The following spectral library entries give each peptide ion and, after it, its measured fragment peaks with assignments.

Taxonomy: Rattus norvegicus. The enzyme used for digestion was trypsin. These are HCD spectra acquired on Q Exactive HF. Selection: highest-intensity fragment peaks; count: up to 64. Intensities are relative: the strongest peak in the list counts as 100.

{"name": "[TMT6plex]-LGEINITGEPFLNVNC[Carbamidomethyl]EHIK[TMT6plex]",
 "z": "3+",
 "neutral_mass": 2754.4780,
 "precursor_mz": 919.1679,
 "masses": [102.0557, 110.0715, 120.0811, 136.0759, 175.1195, 204.0866, 217.1336, 230.1707, 245.1275, 248.1807, 288.1198, 313.7135, 343.2547, 358.2122, 376.2760, 433.2982, 458.2498, 472.2556, 473.3300, 485.7917, 489.3604, 504.3383, 505.2963, 515.2696, 529.3159, 564.8071, 591.3660, 621.8293, 622.3474, 626.4211, 642.4096, 678.3713, 707.0310, 747.9321, 755.4623, 756.4488, 776.4436, 792.4178, 800.4319, 801.4218, 806.4200, 819.7690, 820.0961, 833.4695, 848.4579, 849.4665, 869.5290, 881.4743, 913.5007, 915.4949, 932.5311, 933.5378, 970.5800, 1027.6057, 1029.5370, 1060.0439, 1116.5963, 1117.0796, 1128.6278, 1129.6167, 1156.6434, 1242.6515, 1400.7587, 1599.8633],
 "heights": [7.5, 10.1, 18.2, 9.9, 7.7, 8.5, 20.1, 30.1, 17.9, 11.3, 9.3, 10.5, 15.2, 9.9, 67.0, 13.8, 11.1, 16.8, 9.6, 14.6, 38.7, 9.4, 18.2, 13.0, 15.2, 10.0, 15.0, 13.3, 13.1, 29.4, 11.4, 10.8, 11.4, 9.2, 16.0, 44.3, 7.9, 7.7, 30.4, 14.6, 9.6, 11.9, 20.8, 20.0, 7.7, 9.9, 35.7, 12.0, 21.1, 18.1, 7.4, 8.5, 22.9, 13.8, 44.9, 12.2, 13.0, 14.2, 19.8, 11.6, 100.0, 27.9, 8.7, 10.6],
 "label": ["immonium E", "immonium H", "immonium F", "", "", "", "internal PF-CO", "cleaved tag", "internal PF", "", "internal TGE", "y3^2+", "b1", "internal PFL", "y1", "", "y5^2+", "internal PFLN", "", "", "y2", "", "", "y6^2+", "b3", "y7^2+", "", "y8^2+", "", "y3", "b4", "y9^2+", "", "", "y4", "b5", "", "", "y11^2+", "", "", "", "", "", "", "", "b6", "", "prec-NH3^3+", "y5", "", "", "b7", "b8", "y6", "", "", "", "", "", "b9", "y8", "b11", "y11"]}
Confidence in the match: 99%

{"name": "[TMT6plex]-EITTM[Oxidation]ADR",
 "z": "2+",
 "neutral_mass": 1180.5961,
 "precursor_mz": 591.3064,
 "masses": [102.0554, 110.0719, 112.0876, 115.0870, 120.0813, 136.0762, 158.0929, 175.1193, 178.0538, 210.0244, 216.8570, 230.1703, 248.1820, 273.1199, 304.1421, 304.3026, 331.2191, 337.1878, 359.2139, 361.1837, 376.2764, 418.2050, 444.3029, 466.2970, 472.2996, 502.2260, 515.8373, 528.3713, 536.3058, 537.2949, 548.3331, 550.2999, 551.3552, 558.8071, 559.3070, 563.3125, 573.3450, 574.3289, 582.2971, 673.3613, 674.3909, 744.4034, 757.4329, 759.4019, 808.4363, 808.9643, 828.4563, 943.4952, 944.4852, 959.4781, 960.4779, 963.4913, 1007.4797, 1023.4917, 1024.4794, 1025.4814, 1026.4995],
 "heights": [1.2, 10.1, 2.4, 1.2, 1.3, 1.4, 3.8, 25.2, 1.8, 1.3, 13.1, 9.3, 2.9, 3.2, 1.7, 2.6, 1.8, 1.9, 5.2, 1.1, 2.8, 4.5, 3.3, 1.6, 1.6, 3.2, 2.3, 1.2, 3.8, 3.0, 1.4, 2.7, 1.3, 6.1, 100.0, 1.2, 3.1, 1.2, 4.6, 1.7, 2.9, 1.2, 1.4, 2.6, 1.1, 1.8, 1.5, 6.7, 1.6, 2.0, 4.3, 3.1, 2.3, 1.3, 2.3, 3.0, 1.6],
 "label": ["immonium E", "", "immonium R-NH3", "", "", "", "y1-NH3", "y1", "", "", "", "cleaved tag", "", "y2-NH3", "", "", "a1", "", "b1", "y3", "", "", "a2", "", "b2", "", "", "", "", "", "", "", "", "", "prec-CH4SO^2+", "", "b3", "", "prec-H2O^2+", "", "b4", "", "b5-CH4SO", "y7-CH4SO", "", "", "", "b7-CH4SO", "", "", "", "", "", "", "", "", ""]}
Confidence in the match: 99%

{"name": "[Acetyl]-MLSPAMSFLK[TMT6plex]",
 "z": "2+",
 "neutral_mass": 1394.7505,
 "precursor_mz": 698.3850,
 "masses": [104.0534, 113.6179, 120.0811, 141.1025, 146.0633, 155.1181, 157.0974, 169.0973, 173.1286, 174.0583, 175.1194, 183.1133, 185.0920, 201.1235, 219.0803, 230.1707, 238.1187, 256.1292, 287.1423, 300.1379, 328.1690, 346.1797, 356.1639, 359.1753, 369.1586, 369.2142, 374.1742, 375.2740, 376.2758, 385.1863, 387.1696, 403.1968, 453.2170, 471.2270, 473.3289, 474.2024, 489.3605, 502.7933, 506.2436, 511.7997, 516.2260, 534.2401, 542.2646, 560.3082, 585.3651, 600.3893, 636.4293, 691.3475, 703.3536, 705.4519, 722.4550, 723.4615, 756.4460, 804.4357, 816.4390, 836.4894, 854.5014, 887.4765, 925.5384, 1004.5771, 1021.5859, 1022.5923, 1109.6299, 1110.6198],
 "heights": [7.8, 2.7, 4.6, 20.1, 5.3, 2.9, 4.2, 59.8, 9.5, 12.1, 2.6, 3.8, 8.5, 13.2, 3.5, 17.4, 3.8, 27.8, 74.0, 16.4, 2.6, 6.9, 20.4, 5.1, 13.7, 3.4, 28.8, 3.4, 85.8, 6.2, 16.7, 2.9, 11.6, 5.8, 18.1, 2.6, 75.1, 4.0, 4.2, 22.2, 4.0, 4.8, 14.7, 3.7, 4.6, 3.4, 55.8, 5.0, 4.2, 5.1, 5.1, 100.0, 11.4, 3.2, 3.7, 3.7, 49.8, 2.6, 24.8, 3.5, 3.6, 82.1, 9.4, 3.2],
 "label": ["immonium M", "", "immonium F", "internal PA-CO", "a1", "", "internal SP-CO", "internal PA", "internal LS-CO", "b1", "", "internal LS-H2O", "internal SP", "internal LS", "internal MS", "cleaved tag", "internal SPA-H2O", "internal SPA", "b2", "internal PAM", "", "a3", "b3-H2O", "", "", "internal LSPA", "b3", "", "y1", "", "internal SPAM", "", "b4-H2O", "b4", "", "", "y2", "y7-H2O^2+", "", "y7^2+", "", "internal PAMSF", "b5", "", "", "", "y3", "", "", "y4-H2O", "", "y4", "", "", "", "y5-H2O", "y5", "", "y6", "y7-H2O", "", "y7", "y8", ""]}
Confidence in the match: 99%

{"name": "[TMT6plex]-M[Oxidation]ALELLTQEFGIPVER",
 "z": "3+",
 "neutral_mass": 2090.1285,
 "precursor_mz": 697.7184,
 "masses": [101.0716, 102.0554, 104.0531, 107.9674, 119.0819, 120.0810, 133.0864, 136.0759, 166.0866, 175.1194, 183.1502, 197.1284, 213.0874, 217.6481, 230.1136, 230.1693, 239.0948, 249.1240, 258.1086, 267.1343, 277.1177, 310.2123, 326.1709, 352.2065, 359.1564, 376.2758, 378.1671, 382.1712, 402.2299, 458.7716, 483.2545, 489.3637, 500.2840, 500.7946, 509.2978, 561.3256, 585.3568, 590.3166, 613.3725, 626.3710, 632.8893, 636.3885, 666.3524, 670.3888, 690.3701, 703.3976, 739.4564, 749.4208, 785.4289, 803.4545, 813.4174, 817.4590, 834.4435, 852.5533, 916.5370, 946.5010, 981.5234, 982.5132, 1017.5826, 1057.5259, 1074.5603, 1110.5543, 1111.5464, 1175.6018],
 "heights": [8.8, 5.8, 14.0, 5.8, 7.3, 55.1, 9.3, 13.0, 15.3, 21.8, 5.8, 9.6, 8.1, 19.2, 26.7, 11.3, 6.1, 6.7, 13.4, 21.8, 11.4, 5.8, 6.1, 6.0, 12.5, 17.5, 5.6, 5.8, 9.4, 8.7, 13.0, 9.5, 100.0, 5.9, 12.3, 8.5, 11.4, 17.2, 9.7, 13.9, 18.2, 6.5, 11.1, 60.4, 65.7, 33.4, 14.1, 8.5, 5.7, 74.8, 17.0, 53.0, 31.3, 14.4, 33.4, 38.4, 10.7, 7.5, 13.9, 6.8, 19.5, 7.8, 10.1, 14.2],
 "label": ["immonium Q", "immonium E", "immonium M", "", "", "immonium F", "", "", "", "y1", "", "internal PV", "", "", "internal TQ", "cleaved tag", "", "internal EF-CO", "internal QE", "", "internal EF", "internal IPV", "internal PVE", "", "internal TQE", "", "", "", "", "", "y4-NH3", "", "y4", "", "", "b3", "", "", "y5", "b4-CH4SO", "", "", "", "y6", "b4", "", "b5-CH4SO", "", "", "b5", "", "y7", "", "", "b6", "y8", "", "", "b7", "y9-NH3", "y9", "", "", "y10"]}
Confidence in the match: 99%

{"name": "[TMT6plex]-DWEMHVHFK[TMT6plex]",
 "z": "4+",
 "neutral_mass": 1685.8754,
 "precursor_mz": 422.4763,
 "masses": [102.0556, 104.0533, 110.0718, 120.0812, 132.0805, 159.0919, 166.0611, 166.0854, 170.0599, 209.1400, 217.8816, 218.1555, 218.1775, 218.2004, 220.1076, 229.1688, 230.1704, 237.1351, 252.0809, 252.1446, 257.1379, 262.1759, 269.1068, 273.2114, 303.1452, 304.3074, 308.1537, 330.7053, 345.1546, 345.1981, 356.1833, 362.2236, 368.1763, 375.2733, 376.2759, 379.5206, 380.1370, 380.2421, 398.1472, 431.2492, 443.8799, 448.7711, 450.7162, 451.2133, 464.7115, 477.2390, 503.2817, 505.2289, 514.2906, 523.3450, 531.2726, 568.7753, 569.8013, 616.2712, 632.3219, 660.2927, 660.4282, 661.3137, 661.4233, 759.4719, 791.3631, 928.4199, 1027.4960, 1028.4716],
 "heights": [37.9, 29.5, 100.0, 85.1, 3.1, 19.3, 9.3, 3.5, 5.0, 28.2, 9.7, 3.0, 10.5, 7.7, 3.7, 3.3, 43.2, 25.1, 3.8, 41.5, 3.0, 4.5, 26.9, 4.2, 2.9, 3.7, 3.3, 17.9, 3.5, 50.5, 9.6, 5.9, 14.0, 3.1, 80.4, 3.3, 6.4, 4.3, 5.3, 3.6, 4.4, 13.9, 3.3, 3.7, 12.1, 3.3, 16.5, 4.1, 6.4, 57.3, 42.3, 4.8, 3.2, 3.4, 9.2, 29.7, 34.4, 8.2, 13.3, 11.6, 14.8, 9.2, 4.9, 4.0],
 "label": ["immonium E", "immonium M", "immonium H", "immonium F", "", "immonium W", "", "", "", "internal HV-CO", "", "", "", "", "", "", "cleaved tag", "internal HV", "", "", "", "y2^2+", "internal MH", "", "", "", "", "y3^2+", "", "b1", "", "", "internal MHV", "", "y1", "", "internal EMH-H2O", "y4^2+", "internal EMH", "", "", "y5^2+", "", "", "b5^2+", "", "a2", "", "y6^2+", "y2", "b2", "", "y7-H2O^2+", "", "a3", "", "", "", "", "y4", "b4", "b5", "b6", ""]}
Confidence in the match: 99%